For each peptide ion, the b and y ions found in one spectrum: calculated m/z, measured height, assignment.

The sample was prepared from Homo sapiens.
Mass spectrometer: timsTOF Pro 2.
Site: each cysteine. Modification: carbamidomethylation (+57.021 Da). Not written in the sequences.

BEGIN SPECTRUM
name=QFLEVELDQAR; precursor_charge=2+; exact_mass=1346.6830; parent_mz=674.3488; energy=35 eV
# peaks
276.134 / 100% (b2); 389.218 / 88% (b3); 602.326 / 86% (y5); 959.479 / 83% (y8); 1219.632 / 75% (y10); 1072.563 / 72% (y9); 489.242 / 71% (y4); 731.368 / 68% (y6)
830.437 / 59% (y7); 1102.542 / 23% (b9)
END SPECTRUM

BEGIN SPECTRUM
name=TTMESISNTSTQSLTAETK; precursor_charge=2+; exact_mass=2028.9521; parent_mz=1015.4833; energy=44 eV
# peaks
750.334 / 100% (b7); 749.404 / 96% (y7); 377.203 / 95% (y3); 1281.563 / 83% (b12); 1052.456 / 81% (b10); 1280.633 / 80% (y12); 448.240 / 78% (y4); 550.218 / 77% (b5)
463.186 / 75% (b4); 1065.542 / 65% (y10); 663.302 / 62% (b6); 1567.781 / 57% (y15); 1166.590 / 56% (y11); 978.510 / 49% (y9); 549.288 / 46% (y5); 1367.665 / 42% (y13)
965.424 / 7% (b9)
END SPECTRUM

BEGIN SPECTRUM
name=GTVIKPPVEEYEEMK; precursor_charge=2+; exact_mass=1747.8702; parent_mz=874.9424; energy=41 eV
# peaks
371.229 / 100% (b4); 258.145 / 76% (b3); 1250.561 / 58% (y10); 699.302 / 56% (y5); 596.377 / 40% (b6); 1471.731 / 30% (b13); 921.540 / 28% (b9); 828.344 / 26% (y6)
END SPECTRUM

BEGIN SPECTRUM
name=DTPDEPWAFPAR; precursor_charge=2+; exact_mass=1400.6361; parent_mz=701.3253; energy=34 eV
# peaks
844.446 / 100% (y7); 343.209 / 68% (y3); 561.314 / 46% (y5); 490.277 / 32% (y4); 973.489 / 32% (y8); 912.373 / 26% (b8); 429.162 / 25% (b4); 314.135 / 25% (b3)
747.394 / 24% (y6); 1088.516 / 24% (y9); 558.204 / 18% (b5); 655.257 / 17% (b6); 1185.569 / 17% (y10); 1059.442 / 15% (b9); 841.336 / 12% (b7)
END SPECTRUM

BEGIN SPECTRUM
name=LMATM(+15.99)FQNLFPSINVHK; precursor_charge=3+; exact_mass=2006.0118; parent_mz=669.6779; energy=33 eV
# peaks
1066.506 / 100% (b9); 497.283 / 80% (y4); 397.730 / 70% (y7^2+); 1168.647 / 66% (y10); 947.471 / 49% (y16^2+); 839.379 / 41% (b7); 953.422 / 33% (b8); 794.452 / 29% (y7)
END SPECTRUM

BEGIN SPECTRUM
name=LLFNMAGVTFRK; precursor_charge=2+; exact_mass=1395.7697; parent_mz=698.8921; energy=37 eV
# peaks
690.364 / 100% (b6); 650.398 / 84% (y5); 374.244 / 78% (b3); 778.457 / 75% (y7); 909.497 / 65% (y8); 1023.540 / 65% (y9); 1170.609 / 43% (y10)
END SPECTRUM

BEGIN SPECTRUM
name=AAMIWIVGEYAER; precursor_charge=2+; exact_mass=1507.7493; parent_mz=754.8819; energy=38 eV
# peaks
1122.558 / 100% (y9); 573.285 / 96% (b5); 724.326 / 88% (y6); 936.479 / 50% (y8); 823.394 / 49% (y7); 686.369 / 43% (b6); 375.199 / 42% (y3); 274.122 / 38% (b3)
785.438 / 35% (b7); 1134.565 / 34% (b10); 842.459 / 29% (b8); 667.305 / 29% (y5); 387.206 / 25% (b4); 538.262 / 25% (y4); 971.502 / 24% (b9); 1366.682 / 16% (y11)
1235.642 / 15% (y10)
END SPECTRUM

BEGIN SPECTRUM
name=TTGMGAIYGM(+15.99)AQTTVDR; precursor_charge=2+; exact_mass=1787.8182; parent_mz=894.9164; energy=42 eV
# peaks
519.223 / 100% (b6); 719.368 / 69% (y6); 795.371 / 53% (b8); 632.307 / 52% (b7); 994.462 / 49% (y9); 937.441 / 43% (y8); 1157.526 / 43% (y10); 290.146 / 42% (y2)
790.405 / 40% (y7); 1270.610 / 36% (y11); 389.214 / 35% (y3); 1070.464 / 32% (b11)
END SPECTRUM

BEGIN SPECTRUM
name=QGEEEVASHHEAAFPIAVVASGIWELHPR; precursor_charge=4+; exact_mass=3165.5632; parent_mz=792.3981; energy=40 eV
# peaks
761.831 / 100% (b14^2+); 902.418 / 76% (b17^2+); 717.896 / 75% (y13^2+); 583.309 / 69% (y10^2+); 688.297 / 56% (b13^2+); 950.521 / 55% (y7); 1094.574 / 54% (y9); 1264.680 / 48% (y11)
1165.611 / 45% (y10); 651.357 / 39% (y5); 837.437 / 39% (y6); 522.315 / 30% (y4); 1007.542 / 29% (y8)
END SPECTRUM

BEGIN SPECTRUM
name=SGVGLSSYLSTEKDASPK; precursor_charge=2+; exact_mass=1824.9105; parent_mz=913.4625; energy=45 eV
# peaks
402.235 / 100% (y4); 517.262 / 67% (y5); 962.479 / 63% (y9); 1582.760 / 47% (b16); 588.299 / 46% (b7); 774.399 / 45% (y7); 1075.563 / 29% (y10); 1495.728 / 26% (b15)
645.357 / 19% (y6); 875.447 / 19% (y8); 864.446 / 11% (b9); 1238.626 / 5% (y11)
END SPECTRUM

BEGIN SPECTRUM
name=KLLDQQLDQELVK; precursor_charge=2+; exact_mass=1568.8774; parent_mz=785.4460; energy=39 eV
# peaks
242.186 / 100% (b2); 616.366 / 48% (y5); 1328.706 / 43% (y11); 1082.584 / 42% (b9); 1100.595 / 39% (y9); 839.499 / 38% (b7); 972.536 / 36% (y8); 598.356 / 30% (b5)
844.477 / 29% (y7); 1441.790 / 22% (y12); 954.525 / 22% (b8); 1211.627 / 22% (b10); 1215.622 / 21% (y10); 1423.779 / 19% (b12); 470.297 / 17% (b4); 1324.711 / 14% (b11)
END SPECTRUM

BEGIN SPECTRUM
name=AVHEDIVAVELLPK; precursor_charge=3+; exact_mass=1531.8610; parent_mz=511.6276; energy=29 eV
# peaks
552.241 / 100% (b5); 868.550 / 75% (y8); 357.250 / 61% (y3); 934.499 / 57% (b9); 764.394 / 56% (b7); 665.325 / 54% (b6); 385.245 / 47% (y7^2+); 599.376 / 46% (y5)
769.482 / 45% (y7); 244.166 / 41% (y2); 698.445 / 40% (y6); 835.431 / 33% (b8); 308.172 / 5% (b3)
END SPECTRUM